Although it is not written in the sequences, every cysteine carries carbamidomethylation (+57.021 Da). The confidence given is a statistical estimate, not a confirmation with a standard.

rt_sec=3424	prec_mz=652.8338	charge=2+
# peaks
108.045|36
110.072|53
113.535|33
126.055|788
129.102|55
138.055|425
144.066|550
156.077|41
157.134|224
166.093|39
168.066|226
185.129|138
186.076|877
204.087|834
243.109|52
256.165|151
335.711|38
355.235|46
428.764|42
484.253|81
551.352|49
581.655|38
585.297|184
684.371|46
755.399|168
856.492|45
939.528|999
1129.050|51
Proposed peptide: AIAVTLQSH and O-linked sugar of composition HexNAc1Hex1 (+365.132 Da), position not fixed by the fragments (0.90)
Neutral mass: 1303.653 Da
Marked peaks: 110.07 = Imm-H, 138.06 = oxonium HexNAc fragment, 144.07 = oxonium HexNAc fragment, 156.08 = y1, 157.13 = a2, 168.07 = oxonium HexNAc-2H2O, 185.13 = b2, 186.08 = oxonium HexNAc-H2O, 204.09 = oxonium HexNAc, 243.11 = y2, 256.17 = b3, 355.24 = b4, 484.25 = y4, 551.35 = b6-H2O, 585.30 = y5, 684.37 = y6, 755.40 = y7, 939.53 = Y0

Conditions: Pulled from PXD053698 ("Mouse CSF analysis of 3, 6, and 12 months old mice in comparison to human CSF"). Species in the dataset: Homo sapiens and Mus musculus. The study develops an improved cisterna magna sampling method that yields larger volumes of blood-free cerebrospinal fluid from individual mice. Mouse CSF from wild-type mice at 3, 6 and 12 months, including repeated sampling of the same mice, was profiled by label-free proteomics and compared with human CSF from subjects without neurological disease. Recorded for this sample: material: cerebrospinal fluid. Cleaved with trypsin. MS/MS on Q Exactive, fragmentation by HCD.